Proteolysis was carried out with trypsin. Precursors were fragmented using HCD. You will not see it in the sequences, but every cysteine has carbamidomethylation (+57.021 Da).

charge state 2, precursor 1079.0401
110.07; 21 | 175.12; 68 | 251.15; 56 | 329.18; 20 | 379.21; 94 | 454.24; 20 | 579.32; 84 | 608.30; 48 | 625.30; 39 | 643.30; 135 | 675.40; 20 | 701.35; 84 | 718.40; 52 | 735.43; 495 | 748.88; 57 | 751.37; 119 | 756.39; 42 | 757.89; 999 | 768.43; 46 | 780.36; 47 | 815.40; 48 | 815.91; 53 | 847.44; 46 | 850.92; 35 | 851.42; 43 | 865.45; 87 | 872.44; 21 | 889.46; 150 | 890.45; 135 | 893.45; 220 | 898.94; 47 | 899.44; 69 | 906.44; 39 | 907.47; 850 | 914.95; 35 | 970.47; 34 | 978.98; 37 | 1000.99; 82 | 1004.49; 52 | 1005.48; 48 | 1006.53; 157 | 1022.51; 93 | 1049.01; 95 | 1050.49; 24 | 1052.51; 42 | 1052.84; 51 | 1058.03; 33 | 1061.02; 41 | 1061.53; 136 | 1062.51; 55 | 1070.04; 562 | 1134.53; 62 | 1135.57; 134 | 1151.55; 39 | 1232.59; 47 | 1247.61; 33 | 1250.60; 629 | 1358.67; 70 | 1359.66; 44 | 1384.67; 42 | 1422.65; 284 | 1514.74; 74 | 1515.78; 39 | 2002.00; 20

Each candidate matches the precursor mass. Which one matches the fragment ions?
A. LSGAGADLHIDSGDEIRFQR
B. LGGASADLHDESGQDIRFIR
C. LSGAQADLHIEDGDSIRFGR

C, sequence LSGAQADLHIEDGDSIRFGR. Tally of matched b and y ions: 6 for A, 3 for B and 20 for C.

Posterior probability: 0.99
Matched peaks:
imm(H) 110.07
y1 175.12
internal LH 251.15
b4 329.18
y3 379.21
b7-H2O 625.30
b7 643.30
y12++ 701.35
y6-NH3 718.40
y6 735.43
y13-H2O++ 748.88
b8 756.39
y13++ 757.89
y14++ 815.40
y14++ isotope 815.91
y15++ 850.92
y15++ isotope 851.42
a9 865.45
y8-H2O 889.46
y8-NH3 890.45
b9 893.45
y16-NH3++ 906.44
y8 907.47
y16++ 914.95
y18-NH3++ 970.47
y18++ 978.98
y9-H2O 1004.49
y9-NH3 1005.48
b10 1006.53
y9 1022.51
parent-H2O++ 1070.04
y10-NH3 1134.53
b11 1135.57
y10 1151.55
b12-H2O 1232.59
y11-NH3 1247.61
b12 1250.60
y12-NH3 1384.67
b14 1422.65